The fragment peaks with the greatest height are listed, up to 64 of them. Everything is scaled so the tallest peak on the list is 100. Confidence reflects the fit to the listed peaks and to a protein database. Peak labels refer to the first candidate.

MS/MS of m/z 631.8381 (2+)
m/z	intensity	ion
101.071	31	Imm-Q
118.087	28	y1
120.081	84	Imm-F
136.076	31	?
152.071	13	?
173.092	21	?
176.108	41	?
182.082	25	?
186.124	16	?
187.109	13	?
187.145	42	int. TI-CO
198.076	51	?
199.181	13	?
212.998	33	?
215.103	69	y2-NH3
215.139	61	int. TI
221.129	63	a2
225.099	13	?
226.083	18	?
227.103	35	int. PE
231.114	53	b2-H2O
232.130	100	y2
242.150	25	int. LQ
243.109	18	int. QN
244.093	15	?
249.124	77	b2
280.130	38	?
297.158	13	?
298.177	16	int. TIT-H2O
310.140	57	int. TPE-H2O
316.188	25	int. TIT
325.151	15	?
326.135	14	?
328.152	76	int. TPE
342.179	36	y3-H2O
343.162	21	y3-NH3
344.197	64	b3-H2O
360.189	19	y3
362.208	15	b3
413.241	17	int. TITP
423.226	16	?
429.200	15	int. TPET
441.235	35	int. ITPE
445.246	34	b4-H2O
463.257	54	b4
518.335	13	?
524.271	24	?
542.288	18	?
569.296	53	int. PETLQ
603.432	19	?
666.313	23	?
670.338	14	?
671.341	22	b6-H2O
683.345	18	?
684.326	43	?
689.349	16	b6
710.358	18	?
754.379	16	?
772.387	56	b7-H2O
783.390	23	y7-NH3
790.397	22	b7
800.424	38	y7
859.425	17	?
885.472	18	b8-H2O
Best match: FTITPETLQNV
Reliability: secure
Modified residues: none
Calculated monoisotopic mass: 1261.6554 Da
Matched intensity: 70%
Cleavages seen: 8 of 10
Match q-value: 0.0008
Organism: Homo sapiens

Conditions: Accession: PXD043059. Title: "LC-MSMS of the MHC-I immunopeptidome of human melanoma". The sample was sourced from Homo sapiens. Recorded for this sample: extract: MHC class I immunoprecipitated peptides. The peptides under study were measured in the absence of a protease digestion step. Acquisition was done on orbitrap.